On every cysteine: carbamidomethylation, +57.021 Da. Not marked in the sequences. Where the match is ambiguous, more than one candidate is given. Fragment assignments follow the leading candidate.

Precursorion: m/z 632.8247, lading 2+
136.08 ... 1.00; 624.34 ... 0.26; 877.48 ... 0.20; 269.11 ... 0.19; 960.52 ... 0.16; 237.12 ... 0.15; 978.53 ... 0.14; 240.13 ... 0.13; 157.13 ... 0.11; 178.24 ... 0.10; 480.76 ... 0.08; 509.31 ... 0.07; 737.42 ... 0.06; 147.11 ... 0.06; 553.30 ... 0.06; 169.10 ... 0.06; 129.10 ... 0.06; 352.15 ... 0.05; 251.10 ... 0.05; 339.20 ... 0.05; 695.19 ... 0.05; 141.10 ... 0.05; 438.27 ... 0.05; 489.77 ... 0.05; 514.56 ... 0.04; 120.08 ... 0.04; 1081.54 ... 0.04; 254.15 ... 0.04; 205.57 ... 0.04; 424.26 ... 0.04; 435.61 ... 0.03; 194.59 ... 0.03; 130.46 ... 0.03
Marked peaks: 136.08 -> Y immonium | 141.10 -> a2 | 169.10 -> b2 | 240.13 -> b3 | 251.10 -> y2-H2O | 269.11 -> y2 | 339.20 -> b4 | 352.15 -> y3-H2O | 438.27 -> int(PAVGI) | 509.31 -> b6 | 553.30 -> int(PAVGID) | 624.34 -> b7 | 737.42 -> b8 | 877.48 -> b10-H2O | 978.53 -> b11-H2O
Candidate sequences:
1) APAVGIDLGTTYS - 0.99
Precursor mass error: +0.1 ppm
Share of listed intensity explained: 68%
Neutral mass: 1263.635 Da
Residues whose order the peaks leave open: A1-P2, G5-I6, G9-T11, Y12-S13

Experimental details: The study covers Spodoptera frugiperda and Trichoplusia ni. Sample conditions: strain: High Five; material: cells; extract: tryptic peptides, high pH reversed-phase prefractionated; method: MaxQuant Andromeda peak list, HCD FTMS. Protein cleavage by trypsin. These are deconvoluted peaks, so an ion of higher charge, the precursor included, can appear at its 1+ m/z.